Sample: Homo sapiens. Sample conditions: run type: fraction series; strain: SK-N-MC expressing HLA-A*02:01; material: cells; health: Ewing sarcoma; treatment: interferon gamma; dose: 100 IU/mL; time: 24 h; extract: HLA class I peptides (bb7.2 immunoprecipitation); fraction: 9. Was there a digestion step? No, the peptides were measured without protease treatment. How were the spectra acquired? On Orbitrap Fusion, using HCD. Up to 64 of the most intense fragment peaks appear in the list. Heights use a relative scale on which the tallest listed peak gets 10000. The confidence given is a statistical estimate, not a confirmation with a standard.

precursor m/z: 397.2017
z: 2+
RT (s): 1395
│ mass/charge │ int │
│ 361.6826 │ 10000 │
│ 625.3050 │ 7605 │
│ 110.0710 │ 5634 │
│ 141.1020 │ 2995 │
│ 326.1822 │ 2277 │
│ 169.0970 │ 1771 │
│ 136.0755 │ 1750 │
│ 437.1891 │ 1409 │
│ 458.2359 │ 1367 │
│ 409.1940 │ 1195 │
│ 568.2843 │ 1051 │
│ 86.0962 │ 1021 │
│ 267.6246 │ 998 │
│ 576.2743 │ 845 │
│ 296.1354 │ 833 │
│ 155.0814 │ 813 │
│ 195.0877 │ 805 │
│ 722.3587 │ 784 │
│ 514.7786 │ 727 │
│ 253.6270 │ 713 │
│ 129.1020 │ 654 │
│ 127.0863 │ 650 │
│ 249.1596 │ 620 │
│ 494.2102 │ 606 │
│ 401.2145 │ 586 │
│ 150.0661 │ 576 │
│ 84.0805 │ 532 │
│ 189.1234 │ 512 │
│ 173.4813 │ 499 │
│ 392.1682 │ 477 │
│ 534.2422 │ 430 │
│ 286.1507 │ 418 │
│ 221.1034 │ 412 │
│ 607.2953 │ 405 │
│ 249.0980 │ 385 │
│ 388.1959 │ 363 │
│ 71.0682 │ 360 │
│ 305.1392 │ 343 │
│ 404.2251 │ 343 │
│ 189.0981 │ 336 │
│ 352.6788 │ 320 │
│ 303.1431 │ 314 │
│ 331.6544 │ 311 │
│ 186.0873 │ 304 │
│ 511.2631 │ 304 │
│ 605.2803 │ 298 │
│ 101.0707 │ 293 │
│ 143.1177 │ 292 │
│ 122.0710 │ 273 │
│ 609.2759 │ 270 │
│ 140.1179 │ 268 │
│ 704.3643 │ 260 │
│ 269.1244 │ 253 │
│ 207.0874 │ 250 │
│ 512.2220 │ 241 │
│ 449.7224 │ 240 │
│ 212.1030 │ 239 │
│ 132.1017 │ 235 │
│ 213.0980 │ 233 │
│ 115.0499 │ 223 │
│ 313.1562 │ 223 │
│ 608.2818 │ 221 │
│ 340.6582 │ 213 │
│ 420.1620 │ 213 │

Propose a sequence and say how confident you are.
APGGGQHGL
Estimated confidence: 0.99
Not ruled out: nothing close

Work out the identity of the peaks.
86.0962 imm. L/I, 101.0707 imm. Q, 110.0710 imm. H, 115.0499 int. GG, 127.0863 int. PG-CO, 132.1017 y1, 141.1020 a2, 155.0814 int. PG, 169.0970 b2, 186.0873 int. GQ, 189.1234 y2, 195.0877 int. HG, 212.1030 int. PGG, 269.1244 int. PGGG, 303.1431 b7^2+, 313.1562 y7^2+, 326.1822 y3, 331.6544 b8^2+, 361.6826 y8^2+, 388.1959 p-H2O^2+, 511.2631 y5, 534.2422 int. PGGGQH, 568.2843 y6, 605.2803 b7, 608.2818 y7-NH3, 625.3050 y7, 722.3587 y8